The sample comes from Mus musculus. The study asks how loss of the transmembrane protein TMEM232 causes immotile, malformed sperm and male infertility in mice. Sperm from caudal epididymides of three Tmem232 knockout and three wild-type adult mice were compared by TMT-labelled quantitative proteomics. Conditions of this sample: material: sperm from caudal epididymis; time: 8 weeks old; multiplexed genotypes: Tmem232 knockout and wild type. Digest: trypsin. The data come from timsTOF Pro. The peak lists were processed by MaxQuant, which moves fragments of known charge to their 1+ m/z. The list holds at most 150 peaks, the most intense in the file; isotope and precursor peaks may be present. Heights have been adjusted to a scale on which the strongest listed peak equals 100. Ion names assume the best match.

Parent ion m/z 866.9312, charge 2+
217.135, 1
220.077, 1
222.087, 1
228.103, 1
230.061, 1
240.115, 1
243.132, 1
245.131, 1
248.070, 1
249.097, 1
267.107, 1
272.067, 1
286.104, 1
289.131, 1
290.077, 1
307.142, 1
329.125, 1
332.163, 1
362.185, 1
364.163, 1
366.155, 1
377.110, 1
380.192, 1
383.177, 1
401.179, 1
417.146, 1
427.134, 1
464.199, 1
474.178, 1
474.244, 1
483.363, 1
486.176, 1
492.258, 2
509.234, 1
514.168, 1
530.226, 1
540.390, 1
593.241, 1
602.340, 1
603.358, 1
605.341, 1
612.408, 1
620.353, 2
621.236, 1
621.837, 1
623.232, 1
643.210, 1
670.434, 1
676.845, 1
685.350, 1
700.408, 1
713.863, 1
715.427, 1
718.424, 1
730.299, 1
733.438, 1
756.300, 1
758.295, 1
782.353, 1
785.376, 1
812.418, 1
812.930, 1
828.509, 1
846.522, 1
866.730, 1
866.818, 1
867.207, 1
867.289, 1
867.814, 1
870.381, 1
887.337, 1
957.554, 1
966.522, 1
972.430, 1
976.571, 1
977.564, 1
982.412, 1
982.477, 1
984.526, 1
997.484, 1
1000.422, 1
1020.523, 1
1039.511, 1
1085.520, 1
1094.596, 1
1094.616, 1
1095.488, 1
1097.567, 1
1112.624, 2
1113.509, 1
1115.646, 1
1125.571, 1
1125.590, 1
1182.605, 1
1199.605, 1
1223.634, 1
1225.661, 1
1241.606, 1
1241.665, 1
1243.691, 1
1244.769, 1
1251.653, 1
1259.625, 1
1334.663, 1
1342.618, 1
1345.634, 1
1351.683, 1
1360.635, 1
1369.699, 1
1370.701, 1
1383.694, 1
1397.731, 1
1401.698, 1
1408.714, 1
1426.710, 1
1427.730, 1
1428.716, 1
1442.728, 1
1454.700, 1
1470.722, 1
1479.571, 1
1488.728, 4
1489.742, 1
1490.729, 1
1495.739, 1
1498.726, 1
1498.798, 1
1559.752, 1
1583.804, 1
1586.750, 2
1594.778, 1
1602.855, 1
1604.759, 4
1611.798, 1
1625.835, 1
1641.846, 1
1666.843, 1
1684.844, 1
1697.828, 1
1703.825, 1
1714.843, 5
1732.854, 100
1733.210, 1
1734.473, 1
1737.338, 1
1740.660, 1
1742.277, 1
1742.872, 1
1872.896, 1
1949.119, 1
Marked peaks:
ion	m/z
a_2	217.14
b_2	245.13
y_2-H2O	289.13
y_2	307.14
b_3	332.16
y_3	364.16
y_4	492.26
a_5	593.24
y_5	620.35
b_5	621.24
b_11++	685.35
b_12++	713.86
a_6	730.30
y_6	733.44
b_6	758.30
y_7	846.52
b_7	887.34
y_8-H2O	957.55
a_8	972.43
b_8-H2O	982.41
b_8	1000.42
y_9-H2O	1094.62
b_9-H2O	1095.49
y_9	1112.62
b_9	1113.51
b_10	1241.61
y_10	1241.67
b_11-H2O	1351.68
b_11	1369.70
b_11 isotope	1370.70
y_11-H2O	1383.69
y_11	1401.70
b_12-H2O	1408.71
b_12	1426.71
y_12-H2O	1470.72
y_12	1488.73
y_12 isotope	1489.74
y_13-H2O	1583.80
b_13	1586.75
p	1732.85
Peptide call: MLSC(cam)EHELLKKGC(cam)K
Chance of being right: 99%
Alternative assignments: none
PTMs: carbamidomethylation on C4 and carbamidomethylation on C13
Molecular formula: C72H125N21O22S3
Error: +0.5 ppm
Share of listed intensity explained: 86%
Bond coverage: 12 of 13
Protein's organism: Mus musculus
Measured neutral mass: 1731.848 Da